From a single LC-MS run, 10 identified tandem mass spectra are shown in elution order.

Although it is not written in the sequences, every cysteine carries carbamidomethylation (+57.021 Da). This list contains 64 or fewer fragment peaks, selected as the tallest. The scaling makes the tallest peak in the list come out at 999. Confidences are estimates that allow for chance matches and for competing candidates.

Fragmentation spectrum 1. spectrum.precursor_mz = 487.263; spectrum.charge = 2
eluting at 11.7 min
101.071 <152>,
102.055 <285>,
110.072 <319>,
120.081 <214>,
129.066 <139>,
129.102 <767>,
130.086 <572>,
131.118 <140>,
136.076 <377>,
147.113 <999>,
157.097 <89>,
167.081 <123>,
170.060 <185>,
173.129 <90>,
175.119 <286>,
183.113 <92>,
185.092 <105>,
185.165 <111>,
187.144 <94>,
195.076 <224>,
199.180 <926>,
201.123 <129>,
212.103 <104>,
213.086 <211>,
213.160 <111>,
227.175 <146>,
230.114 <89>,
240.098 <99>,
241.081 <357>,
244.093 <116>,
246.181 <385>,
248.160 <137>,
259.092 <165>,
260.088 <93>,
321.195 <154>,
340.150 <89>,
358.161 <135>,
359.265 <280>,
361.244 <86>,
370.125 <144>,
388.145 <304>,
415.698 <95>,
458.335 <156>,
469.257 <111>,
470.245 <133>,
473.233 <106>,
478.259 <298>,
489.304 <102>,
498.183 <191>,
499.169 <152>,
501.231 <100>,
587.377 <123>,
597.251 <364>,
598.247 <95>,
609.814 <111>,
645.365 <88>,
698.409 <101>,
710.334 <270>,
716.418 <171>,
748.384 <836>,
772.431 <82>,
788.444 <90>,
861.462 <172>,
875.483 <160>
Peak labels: 147.113 -> y1; 246.181 -> y2; 359.265 -> y3; 458.335 -> y4; 587.377 -> y5; 716.418 -> y6; 129.102 -> y1-18; 130.086 -> y1-17; 698.409 -> y6-18; 240.098 -> b2-18; 241.081 -> b2-17; 370.125 -> b3-17; 498.183 -> b4-18; 499.169 -> b4-17; 597.251 -> b5-18; 710.334 -> b6-18; 101.071 -> a1; 230.114 -> a2; 478.259 -> p-18^2+; 340.150 -> int(EEV-18); 358.161 -> int(EEV); 102.055 -> E immonium
Plausible peptides:
- QEEEVLVK: high
Share of listed intensity explained: 45%
From protein: Phosphoribosylaminoimidazole carboxylase (ADE2, P21264)
Measured neutral mass: 972.511 Da

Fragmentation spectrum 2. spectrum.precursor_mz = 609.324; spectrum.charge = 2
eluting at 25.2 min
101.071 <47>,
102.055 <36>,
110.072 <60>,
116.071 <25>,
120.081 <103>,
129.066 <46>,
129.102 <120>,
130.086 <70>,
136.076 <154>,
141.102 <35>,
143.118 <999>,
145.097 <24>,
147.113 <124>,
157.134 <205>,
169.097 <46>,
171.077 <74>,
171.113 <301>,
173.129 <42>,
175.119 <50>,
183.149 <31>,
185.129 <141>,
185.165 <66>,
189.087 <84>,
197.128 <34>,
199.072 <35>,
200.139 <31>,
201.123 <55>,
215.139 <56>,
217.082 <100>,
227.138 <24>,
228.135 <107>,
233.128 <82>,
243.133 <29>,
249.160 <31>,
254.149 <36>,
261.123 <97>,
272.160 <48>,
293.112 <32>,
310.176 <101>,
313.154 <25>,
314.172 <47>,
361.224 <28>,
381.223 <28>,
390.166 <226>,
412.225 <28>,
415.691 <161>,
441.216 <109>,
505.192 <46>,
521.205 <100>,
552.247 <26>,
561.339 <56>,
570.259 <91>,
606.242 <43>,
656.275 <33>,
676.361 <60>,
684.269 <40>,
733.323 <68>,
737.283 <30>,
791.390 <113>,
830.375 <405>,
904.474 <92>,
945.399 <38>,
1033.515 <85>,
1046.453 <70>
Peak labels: 175.119 -> y1; 361.224 -> y3; 561.339 -> y5; 676.361 -> y6; 791.390 -> y7; 904.474 -> y8; 1033.515 -> y9; 185.129 -> b2; 314.172 -> b3; 157.134 -> a2; 102.055 -> E immonium
Plausible peptides:
- ALELDDTVVSR: high
Share of listed intensity explained: 16%
From protein: Proteasome component ECM29 (ECM29, P38737)
Measured neutral mass: 1216.633 Da

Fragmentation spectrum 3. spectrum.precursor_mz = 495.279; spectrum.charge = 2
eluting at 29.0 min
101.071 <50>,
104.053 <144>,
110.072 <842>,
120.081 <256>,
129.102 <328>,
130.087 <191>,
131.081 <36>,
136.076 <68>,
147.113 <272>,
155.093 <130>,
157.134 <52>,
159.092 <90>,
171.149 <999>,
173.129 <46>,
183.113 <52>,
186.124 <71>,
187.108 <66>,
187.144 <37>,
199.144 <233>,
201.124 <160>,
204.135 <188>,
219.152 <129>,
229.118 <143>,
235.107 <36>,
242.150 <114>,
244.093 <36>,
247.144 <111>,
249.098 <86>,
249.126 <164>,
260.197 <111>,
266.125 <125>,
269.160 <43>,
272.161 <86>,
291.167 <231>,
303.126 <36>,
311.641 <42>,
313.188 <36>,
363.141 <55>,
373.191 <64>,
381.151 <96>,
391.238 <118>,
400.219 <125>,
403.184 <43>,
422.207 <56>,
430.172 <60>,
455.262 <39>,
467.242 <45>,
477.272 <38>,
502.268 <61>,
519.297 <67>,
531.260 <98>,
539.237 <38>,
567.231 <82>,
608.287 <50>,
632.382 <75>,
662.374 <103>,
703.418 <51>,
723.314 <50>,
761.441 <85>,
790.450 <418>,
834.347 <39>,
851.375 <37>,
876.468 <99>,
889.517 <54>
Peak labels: 147.113 -> y1; 260.197 -> y2; 662.374 -> y6; 761.441 -> y7; 876.468 -> y8; 229.118 -> b2; 129.102 -> y1-18; 130.087 -> y1-17; 201.124 -> a2
Plausible peptides:
- IDVSSDLLK: fairly high
Share of listed intensity explained: 19%
From protein: Histone chaperone RTT106 (RTT106, P40161)
Measured neutral mass: 988.543 Da

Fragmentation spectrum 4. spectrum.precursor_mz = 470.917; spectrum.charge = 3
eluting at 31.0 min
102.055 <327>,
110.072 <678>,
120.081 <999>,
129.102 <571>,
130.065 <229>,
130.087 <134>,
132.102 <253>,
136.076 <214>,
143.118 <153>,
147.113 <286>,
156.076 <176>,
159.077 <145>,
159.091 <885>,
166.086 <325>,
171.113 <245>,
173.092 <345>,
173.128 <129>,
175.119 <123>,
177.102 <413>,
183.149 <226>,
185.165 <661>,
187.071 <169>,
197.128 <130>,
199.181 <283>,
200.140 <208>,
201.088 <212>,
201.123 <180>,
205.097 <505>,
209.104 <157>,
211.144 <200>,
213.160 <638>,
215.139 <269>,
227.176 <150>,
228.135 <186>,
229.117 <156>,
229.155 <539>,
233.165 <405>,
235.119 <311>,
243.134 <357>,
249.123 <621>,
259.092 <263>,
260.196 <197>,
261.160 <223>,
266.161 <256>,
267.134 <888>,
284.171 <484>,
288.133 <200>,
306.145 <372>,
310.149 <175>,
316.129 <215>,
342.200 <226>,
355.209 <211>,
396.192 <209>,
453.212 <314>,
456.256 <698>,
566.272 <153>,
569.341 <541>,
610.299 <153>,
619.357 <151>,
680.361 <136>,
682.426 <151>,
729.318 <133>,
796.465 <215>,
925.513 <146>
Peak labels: 147.113 -> y1; 284.171 -> y2; 355.209 -> y3; 456.256 -> y4; 569.341 -> y5; 682.426 -> y6; 796.465 -> y7; 925.513 -> y8; 171.113 -> b2; 729.318 -> b6; 129.102 -> y1-18; 130.087 -> y1-17; 266.161 -> y2-18; 143.118 -> a2; 310.149 -> int(TAH); 102.055 -> E immonium; 110.072 -> H immonium; 159.091 -> W immonium
Plausible peptides:
- IGEWENIITAHK: high
Share of listed intensity explained: 32%
From protein: U3 small nucleolar RNA-associated protein 21 (UTP21, Q06078)
Measured neutral mass: 1409.729 Da

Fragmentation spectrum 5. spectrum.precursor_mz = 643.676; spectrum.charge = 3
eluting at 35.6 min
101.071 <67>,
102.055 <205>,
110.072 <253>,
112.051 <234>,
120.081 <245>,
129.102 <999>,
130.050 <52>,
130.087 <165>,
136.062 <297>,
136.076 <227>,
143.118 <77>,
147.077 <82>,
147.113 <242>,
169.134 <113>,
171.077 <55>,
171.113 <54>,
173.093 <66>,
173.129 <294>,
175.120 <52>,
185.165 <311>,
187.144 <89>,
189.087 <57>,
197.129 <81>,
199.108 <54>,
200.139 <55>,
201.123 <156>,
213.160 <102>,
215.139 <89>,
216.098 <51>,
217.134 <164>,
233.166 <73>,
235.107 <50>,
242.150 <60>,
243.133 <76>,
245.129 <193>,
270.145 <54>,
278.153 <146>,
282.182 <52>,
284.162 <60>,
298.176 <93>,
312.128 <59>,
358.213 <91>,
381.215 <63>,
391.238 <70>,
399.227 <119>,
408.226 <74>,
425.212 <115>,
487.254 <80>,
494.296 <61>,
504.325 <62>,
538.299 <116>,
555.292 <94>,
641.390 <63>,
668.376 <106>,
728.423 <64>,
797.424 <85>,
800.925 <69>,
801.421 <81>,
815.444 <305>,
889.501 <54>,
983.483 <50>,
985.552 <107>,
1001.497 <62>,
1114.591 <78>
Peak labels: 147.113 -> y1; 278.153 -> y2; 391.238 -> y3; 504.325 -> y4; 641.390 -> y5; 728.423 -> y6; 985.552 -> y9; 800.925 -> y14^2+; 815.444 -> b7; 408.226 -> b7^2+; 1001.497 -> b9; 1114.591 -> b10; 129.102 -> y1-18; 130.087 -> y1-17; 399.227 -> y7-18^2+; 555.292 -> b5-18; 668.376 -> b6-18; 797.424 -> b7-18; 983.483 -> b9-18; 102.055 -> a1; 173.093 -> a2; 358.213 -> int(PFL); 487.254 -> int(PFLE); 110.072 -> H immonium; 120.081 -> F immonium; 801.421 -> y14^2+ M+1
Plausible peptides:
- EAKPFLEEGISSHLIMK: high
Share of listed intensity explained: 50%
From protein: T-complex protein 1 subunit eta (CCT7, P42943)
Measured neutral mass: 1928.006 Da

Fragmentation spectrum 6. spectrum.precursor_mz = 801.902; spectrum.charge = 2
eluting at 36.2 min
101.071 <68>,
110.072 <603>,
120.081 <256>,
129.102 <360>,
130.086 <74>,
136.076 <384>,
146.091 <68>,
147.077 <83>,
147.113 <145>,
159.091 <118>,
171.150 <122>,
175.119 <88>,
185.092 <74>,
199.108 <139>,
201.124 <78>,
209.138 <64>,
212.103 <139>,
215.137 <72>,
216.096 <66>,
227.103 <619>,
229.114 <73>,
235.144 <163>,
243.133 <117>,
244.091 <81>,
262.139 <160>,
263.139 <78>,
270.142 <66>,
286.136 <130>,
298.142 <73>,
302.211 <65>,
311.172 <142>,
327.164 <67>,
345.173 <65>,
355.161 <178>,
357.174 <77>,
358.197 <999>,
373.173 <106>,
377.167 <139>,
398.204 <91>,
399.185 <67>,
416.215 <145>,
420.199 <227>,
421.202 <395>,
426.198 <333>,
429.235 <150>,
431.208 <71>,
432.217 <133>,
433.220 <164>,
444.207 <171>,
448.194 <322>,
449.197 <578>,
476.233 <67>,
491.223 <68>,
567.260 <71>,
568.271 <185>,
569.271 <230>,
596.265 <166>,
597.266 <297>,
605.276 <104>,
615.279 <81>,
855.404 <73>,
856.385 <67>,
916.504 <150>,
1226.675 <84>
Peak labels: 147.113 -> y1; 262.139 -> y2; 377.167 -> y3; 476.233 -> y4; 605.276 -> y5; 129.102 -> y1-18; 130.086 -> y1-17; 615.279 -> y10-17^2+; 101.071 -> Q immonium; 159.091 -> W immonium
Plausible peptides:
- KLDDQWLVEVDDK: fairly high
Share of listed intensity explained: 12%
From protein: Regulator of ribosome biosynthesis (RRS1, Q08746)
Measured neutral mass: 1601.789 Da

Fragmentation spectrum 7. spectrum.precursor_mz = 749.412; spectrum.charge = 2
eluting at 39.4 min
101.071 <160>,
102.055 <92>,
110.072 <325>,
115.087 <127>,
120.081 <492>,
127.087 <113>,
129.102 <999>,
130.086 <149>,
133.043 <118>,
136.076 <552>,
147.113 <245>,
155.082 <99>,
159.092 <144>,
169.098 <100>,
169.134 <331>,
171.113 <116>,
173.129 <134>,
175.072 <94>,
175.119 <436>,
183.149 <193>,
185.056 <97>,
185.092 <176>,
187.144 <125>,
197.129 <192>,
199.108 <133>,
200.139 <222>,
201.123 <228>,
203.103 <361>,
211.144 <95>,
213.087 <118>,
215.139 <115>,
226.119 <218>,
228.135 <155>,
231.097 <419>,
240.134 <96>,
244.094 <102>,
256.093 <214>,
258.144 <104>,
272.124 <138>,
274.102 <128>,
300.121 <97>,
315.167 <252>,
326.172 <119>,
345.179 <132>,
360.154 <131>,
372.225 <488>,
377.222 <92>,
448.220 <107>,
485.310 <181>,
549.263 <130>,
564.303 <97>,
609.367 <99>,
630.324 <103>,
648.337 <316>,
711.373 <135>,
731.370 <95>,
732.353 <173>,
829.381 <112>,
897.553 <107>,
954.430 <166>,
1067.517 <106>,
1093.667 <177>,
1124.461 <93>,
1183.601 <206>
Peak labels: 147.113 -> y1; 372.225 -> y3; 485.310 -> y4; 897.553 -> y8; 1093.667 -> y10; 231.097 -> b2; 129.102 -> y1-18; 130.086 -> y1-17; 258.144 -> y2-17; 213.087 -> b2-18; 300.121 -> b3-18; 203.103 -> a2; 272.124 -> int(SSP); 326.172 -> int(PVE); 609.367 -> int(PVEALV); 101.071 -> Q immonium; 102.055 -> E immonium
Plausible peptides:
- TESSPVEALVLPQK: fairly high
Share of listed intensity explained: 33%
From protein: Regulator of Ty1 transposition protein 103 (RTT103, Q05543)
Measured neutral mass: 1496.809 Da

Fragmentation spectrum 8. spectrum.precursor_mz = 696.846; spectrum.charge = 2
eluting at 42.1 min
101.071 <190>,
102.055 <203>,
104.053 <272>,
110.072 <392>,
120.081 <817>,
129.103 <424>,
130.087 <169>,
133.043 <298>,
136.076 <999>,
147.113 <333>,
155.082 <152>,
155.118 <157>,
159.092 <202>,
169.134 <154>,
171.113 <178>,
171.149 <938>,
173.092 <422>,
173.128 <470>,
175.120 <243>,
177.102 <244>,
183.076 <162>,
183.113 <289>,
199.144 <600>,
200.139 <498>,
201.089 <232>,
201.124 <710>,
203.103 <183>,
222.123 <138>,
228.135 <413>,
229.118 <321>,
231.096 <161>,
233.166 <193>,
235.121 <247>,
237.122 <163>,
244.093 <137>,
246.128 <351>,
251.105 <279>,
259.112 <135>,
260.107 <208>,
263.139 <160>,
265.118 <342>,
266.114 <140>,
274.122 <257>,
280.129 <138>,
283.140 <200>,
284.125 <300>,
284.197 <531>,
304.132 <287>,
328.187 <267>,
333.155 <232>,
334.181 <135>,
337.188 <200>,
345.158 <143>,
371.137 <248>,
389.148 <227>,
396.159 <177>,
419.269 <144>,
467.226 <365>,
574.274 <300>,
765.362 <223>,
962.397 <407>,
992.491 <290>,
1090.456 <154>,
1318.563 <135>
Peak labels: 147.113 -> y1; 765.362 -> y6; 992.491 -> y8; 201.089 -> b2; 129.103 -> y1-18; 130.087 -> y1-17; 183.076 -> b2-18; 284.125 -> b3-18; 102.055 -> a1; 173.092 -> a2; 101.071 -> Q immonium; 104.053 -> M immonium
Plausible peptides:
- EATVNLMQEMVK: fairly high
Share of listed intensity explained: 17%
From protein: Antiviral helicase SKI2 (SKI2, P35207)
Measured neutral mass: 1391.677 Da

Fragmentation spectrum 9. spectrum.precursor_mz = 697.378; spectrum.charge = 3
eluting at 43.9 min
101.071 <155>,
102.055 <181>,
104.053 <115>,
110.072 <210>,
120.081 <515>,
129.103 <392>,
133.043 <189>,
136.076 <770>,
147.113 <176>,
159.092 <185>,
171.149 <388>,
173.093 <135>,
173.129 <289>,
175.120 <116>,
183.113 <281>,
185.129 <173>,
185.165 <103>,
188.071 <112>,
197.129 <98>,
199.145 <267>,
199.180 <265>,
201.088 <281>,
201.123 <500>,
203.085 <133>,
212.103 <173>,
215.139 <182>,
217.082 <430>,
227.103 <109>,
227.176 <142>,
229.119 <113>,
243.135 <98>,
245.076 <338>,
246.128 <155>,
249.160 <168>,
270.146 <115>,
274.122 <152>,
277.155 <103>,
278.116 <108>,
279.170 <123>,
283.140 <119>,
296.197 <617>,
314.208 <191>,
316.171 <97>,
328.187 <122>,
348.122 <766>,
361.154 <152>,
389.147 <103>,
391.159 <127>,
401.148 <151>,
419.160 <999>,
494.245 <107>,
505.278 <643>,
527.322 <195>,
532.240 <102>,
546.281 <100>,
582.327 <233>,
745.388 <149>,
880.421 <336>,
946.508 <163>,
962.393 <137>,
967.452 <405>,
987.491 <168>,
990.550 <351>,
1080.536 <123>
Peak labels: 147.113 -> y1; 990.550 -> y9; 582.327 -> b6; 745.388 -> b7; 987.491 -> b9; 494.245 -> b9^2+; 129.103 -> y1-18; 101.071 -> Q immonium; 102.055 -> E immonium; 136.076 -> Y immonium
Plausible peptides:
- KPEGAVYNQISSALEDLKK: fairly high
Share of listed intensity explained: 18%
From protein: SMY2 homolog 2 (SYH1, Q02875)
Measured neutral mass: 2089.112 Da

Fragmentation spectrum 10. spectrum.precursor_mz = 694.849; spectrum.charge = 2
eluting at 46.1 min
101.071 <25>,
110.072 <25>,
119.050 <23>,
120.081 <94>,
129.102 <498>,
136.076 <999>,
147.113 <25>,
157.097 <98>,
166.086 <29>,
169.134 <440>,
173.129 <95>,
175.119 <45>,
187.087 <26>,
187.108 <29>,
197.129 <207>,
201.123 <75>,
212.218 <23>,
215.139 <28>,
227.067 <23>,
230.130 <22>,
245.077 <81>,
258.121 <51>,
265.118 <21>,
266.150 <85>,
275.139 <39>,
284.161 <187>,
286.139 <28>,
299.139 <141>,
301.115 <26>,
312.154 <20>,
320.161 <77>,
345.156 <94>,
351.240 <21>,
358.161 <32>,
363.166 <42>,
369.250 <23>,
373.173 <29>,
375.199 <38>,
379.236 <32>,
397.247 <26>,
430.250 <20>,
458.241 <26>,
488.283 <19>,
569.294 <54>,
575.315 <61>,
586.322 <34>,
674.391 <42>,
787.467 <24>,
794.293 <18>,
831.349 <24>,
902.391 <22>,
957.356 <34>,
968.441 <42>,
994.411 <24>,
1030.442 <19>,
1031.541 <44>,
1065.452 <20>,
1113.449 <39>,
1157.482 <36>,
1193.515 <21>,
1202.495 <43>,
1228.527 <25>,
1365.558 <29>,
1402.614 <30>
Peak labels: 147.113 -> y1; 375.199 -> y4; 488.283 -> y5; 575.315 -> y6; 787.467 -> y8; 1031.541 -> y10; 245.077 -> b2; 358.161 -> b3; 129.102 -> y1-18; 227.067 -> b2-18
Plausible peptides:
- EDIDELVSLGGNK: fairly high
Share of listed intensity explained: 18%
From protein: Protein GTS1 (GTS1, P40956)
Measured neutral mass: 1387.683 Da

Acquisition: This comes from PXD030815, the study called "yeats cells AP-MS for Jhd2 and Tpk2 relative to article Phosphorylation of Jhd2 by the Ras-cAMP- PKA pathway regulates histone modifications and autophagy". This sample is of Saccharomyces cerevisiae origin. Yeast grown in YPD to OD600 1.0; bead-beater lysis; anti-FLAG or IgG bead pull-down of tagged bait; on-bead reduction, alkylation, trypsin digestion; C18 desalting; nanoLC (PepMap C18, 70 min gradient) on Q Exactive HF, DDA; Proteome Discoverer search with phosphosites. Experimental condition: material: affinity-purified protein complexes from cell lysate; medium: YPD rich medium; time: grown to OD600 1.0; extract: anti-FLAG or IgG bead affinity purification, on-bead trypsin digest. The peptides result from digestion with trypsin. The measurements used Q Exactive HF as the mass spectrometer and HCD for fragmentation.